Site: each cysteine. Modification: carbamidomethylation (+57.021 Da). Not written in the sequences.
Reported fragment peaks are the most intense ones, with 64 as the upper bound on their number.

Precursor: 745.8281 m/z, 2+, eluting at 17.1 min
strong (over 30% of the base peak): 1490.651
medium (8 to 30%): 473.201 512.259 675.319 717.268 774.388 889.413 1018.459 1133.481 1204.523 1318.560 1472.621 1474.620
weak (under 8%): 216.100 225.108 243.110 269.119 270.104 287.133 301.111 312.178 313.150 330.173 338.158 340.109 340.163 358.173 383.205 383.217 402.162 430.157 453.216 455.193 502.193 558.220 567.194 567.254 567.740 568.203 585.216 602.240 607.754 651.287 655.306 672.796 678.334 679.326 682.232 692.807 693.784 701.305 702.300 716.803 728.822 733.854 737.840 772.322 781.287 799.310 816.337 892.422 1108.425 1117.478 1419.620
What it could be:
1) ATNADEDVYEAHR (confidence 99%)
Mods: none
Elemental formula: C61H91N19O25
Explained intensity: 79%
Order not fixed by the main ion series: H12-R13
Peak identities:
m/z 312.178: y2
m/z 383.217: y3
m/z 512.259: y4
m/z 675.319: y5
m/z 774.388: y6
m/z 889.413: y7
m/z 1018.459: y8
m/z 1133.481: y9
m/z 567.254: y9²⁺
m/z 1204.523: y10
m/z 1318.560: y11
m/z 1419.620: y12
m/z 287.133: b3
m/z 358.173: b4
m/z 473.201: b5
m/z 602.240: b6
m/z 717.268: b7
m/z 816.337: b8
m/z 1108.425: b10
m/z 701.305: y12-H2O²⁺
m/z 270.104: b3-NH3
m/z 340.163: b4-H2O
m/z 455.193: b5-H2O
m/z 585.216: b6-NH3
m/z 799.310: b8-NH3
m/z 1490.651: precursor
m/z 216.100: internal TN
m/z 301.111: internal NAD
m/z 402.162: internal TNAD
m/z 430.157: internal NADE

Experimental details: The analysed material came from Caulobacter vibrioides NA1000. Conditions of this sample: strain: NA1000; material: whole cells. Digest: trypsin. These spectra were measured on timsTOF Pro.